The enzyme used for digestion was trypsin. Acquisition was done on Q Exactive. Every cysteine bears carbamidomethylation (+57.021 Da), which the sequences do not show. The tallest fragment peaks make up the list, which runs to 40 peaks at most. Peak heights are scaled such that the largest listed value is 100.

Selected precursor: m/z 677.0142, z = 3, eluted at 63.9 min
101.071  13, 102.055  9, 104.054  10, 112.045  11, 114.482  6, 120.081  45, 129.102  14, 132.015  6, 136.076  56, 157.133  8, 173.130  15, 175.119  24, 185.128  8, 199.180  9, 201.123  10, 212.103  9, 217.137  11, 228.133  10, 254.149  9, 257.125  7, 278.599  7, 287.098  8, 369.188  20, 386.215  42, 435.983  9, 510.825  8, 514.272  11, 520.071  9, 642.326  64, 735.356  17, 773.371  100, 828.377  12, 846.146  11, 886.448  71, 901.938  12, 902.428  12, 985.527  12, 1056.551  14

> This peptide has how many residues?
Its length is 19 residues.

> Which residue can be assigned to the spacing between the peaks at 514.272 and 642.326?
gap=128.054; residue=glutamine (Q); residue mass=128.059

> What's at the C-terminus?
R = arginine.

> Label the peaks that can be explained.
y1 175.12, y3 386.22, y4 514.27, y5 642.33, y6 773.37, y7 886.45, y8 985.53, y9 1056.55, b2 185.13, b9 902.43, y3-NH3 369.19, b3-H2O 254.15, a2 157.13, SL-CO internal 173.13, SL internal 201.12, PN internal 212.10, GVA internal 228.13, QQ internal 257.13, immonium Q 101.07, immonium M 104.05

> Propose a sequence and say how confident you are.
IASLMDDGVAAVIMQQPNR
Certainty: 0.99